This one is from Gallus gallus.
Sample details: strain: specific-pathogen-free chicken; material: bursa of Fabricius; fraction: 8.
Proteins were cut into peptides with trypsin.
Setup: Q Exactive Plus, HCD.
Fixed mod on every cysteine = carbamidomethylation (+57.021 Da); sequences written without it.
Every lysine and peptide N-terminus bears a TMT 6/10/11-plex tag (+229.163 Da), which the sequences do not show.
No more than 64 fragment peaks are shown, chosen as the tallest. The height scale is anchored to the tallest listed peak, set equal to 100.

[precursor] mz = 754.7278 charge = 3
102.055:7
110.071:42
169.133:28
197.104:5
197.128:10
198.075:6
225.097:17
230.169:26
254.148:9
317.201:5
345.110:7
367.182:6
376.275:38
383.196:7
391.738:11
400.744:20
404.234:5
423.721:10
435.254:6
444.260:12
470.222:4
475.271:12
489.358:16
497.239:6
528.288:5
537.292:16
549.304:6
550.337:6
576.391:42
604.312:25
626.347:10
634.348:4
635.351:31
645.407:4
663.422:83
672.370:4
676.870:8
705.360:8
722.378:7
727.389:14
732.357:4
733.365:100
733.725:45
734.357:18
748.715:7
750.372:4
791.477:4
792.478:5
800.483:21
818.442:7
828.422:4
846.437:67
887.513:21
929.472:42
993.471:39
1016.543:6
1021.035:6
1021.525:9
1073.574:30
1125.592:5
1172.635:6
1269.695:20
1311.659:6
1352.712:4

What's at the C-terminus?
K, lysine.

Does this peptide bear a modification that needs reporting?
Yes, it carries oxidation on M7.

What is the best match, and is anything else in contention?
- SSAEELM[Oxidation]PVGESHSSLK (99%)

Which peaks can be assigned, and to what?
102.055: imm(E)
110.071: imm(H)
169.133: int PV-CO
197.104: int SH-CO
197.128: int PV
225.097: int SH
230.169: tag ion
254.148: int PVG
317.201: b1+
376.275: y1+
391.738: y5-H2O++
400.744: y5++
404.234: b2+
435.254: y6-H2O++
444.260: y6++
470.222: int PVGES
475.271: b3+
489.358: y2+
528.288: y8-H2O++
537.292: y8++
576.391: y3+
604.312: b4+
626.347: y10-H2O++
635.351: y10++
645.407: y4-H2O+
663.422: y4+
748.715: precursor-H2O+++
800.483: y5+
818.442: a6+
828.422: b6-H2O+
846.437: b6+
887.513: y6+
929.472: b7-CH4SO+
993.471: b7+
1073.574: y8+
1125.592: b9-CH4SO+
1172.635: y9+
1269.695: y10+
1311.659: b11-CH4SO+

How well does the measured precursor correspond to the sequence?
The m/z calculates to 754.7278, so the error is 0.0 ppm.

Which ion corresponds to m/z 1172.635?
m/z 1172.635 is y9+: the last 9 residues (VGESHSSLK), charge 1+.

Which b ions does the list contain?
b1, b2, b3, b4, b6 and b7.

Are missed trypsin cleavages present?
There are none.